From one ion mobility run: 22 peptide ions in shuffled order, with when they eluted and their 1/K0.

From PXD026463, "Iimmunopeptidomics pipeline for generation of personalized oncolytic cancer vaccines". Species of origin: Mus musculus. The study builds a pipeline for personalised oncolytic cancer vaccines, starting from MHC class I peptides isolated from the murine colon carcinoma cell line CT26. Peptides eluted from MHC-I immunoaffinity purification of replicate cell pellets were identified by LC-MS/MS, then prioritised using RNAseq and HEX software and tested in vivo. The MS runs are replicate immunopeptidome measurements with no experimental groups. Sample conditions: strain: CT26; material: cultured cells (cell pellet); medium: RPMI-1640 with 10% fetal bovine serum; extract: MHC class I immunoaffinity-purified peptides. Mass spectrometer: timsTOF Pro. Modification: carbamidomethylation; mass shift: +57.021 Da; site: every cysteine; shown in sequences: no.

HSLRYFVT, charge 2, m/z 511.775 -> 1/K0 0.887, RT 15.2 min
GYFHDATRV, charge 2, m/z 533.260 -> 1/K0 0.892, RT 12.1 min
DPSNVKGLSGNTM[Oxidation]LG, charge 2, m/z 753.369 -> 1/K0 1.024, RT 16.1 min
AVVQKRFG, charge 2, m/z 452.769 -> 1/K0 0.829, RT 2.7 min
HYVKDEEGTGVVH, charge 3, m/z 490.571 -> 1/K0 0.837, RT 9.4 min
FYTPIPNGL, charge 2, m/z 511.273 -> 1/K0 0.850, RT 26.6 min
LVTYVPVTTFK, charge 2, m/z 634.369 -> 1/K0 0.978, RT 22.0 min
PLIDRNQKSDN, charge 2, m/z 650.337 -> 1/K0 0.975, RT 13.8 min
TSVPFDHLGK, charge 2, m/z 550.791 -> 1/K0 0.931, RT 14.7 min
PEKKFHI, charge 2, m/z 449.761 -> 1/K0 0.836, RT 9.3 min
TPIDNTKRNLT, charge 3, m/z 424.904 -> 1/K0 0.782, RT 10.7 min
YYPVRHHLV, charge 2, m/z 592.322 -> 1/K0 0.942, RT 12.2 min
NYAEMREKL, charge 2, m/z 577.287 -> 1/K0 0.960, RT 12.3 min
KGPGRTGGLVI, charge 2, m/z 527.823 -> 1/K0 0.874, RT 12.3 min
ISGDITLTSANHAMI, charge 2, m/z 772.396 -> 1/K0 1.050, RT 21.7 min
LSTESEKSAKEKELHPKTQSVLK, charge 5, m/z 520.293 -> 1/K0 0.894, RT 9.9 min
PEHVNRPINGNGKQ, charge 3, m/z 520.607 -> 1/K0 0.787, RT 3.5 min
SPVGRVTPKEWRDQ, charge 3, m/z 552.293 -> 1/K0 0.849, RT 11.8 min
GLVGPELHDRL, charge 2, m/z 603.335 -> 1/K0 0.965, RT 16.8 min
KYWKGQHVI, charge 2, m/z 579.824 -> 1/K0 0.923, RT 10.4 min
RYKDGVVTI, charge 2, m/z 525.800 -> 1/K0 0.919, RT 12.8 min
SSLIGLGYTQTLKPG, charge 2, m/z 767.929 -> 1/K0 1.072, RT 22.5 min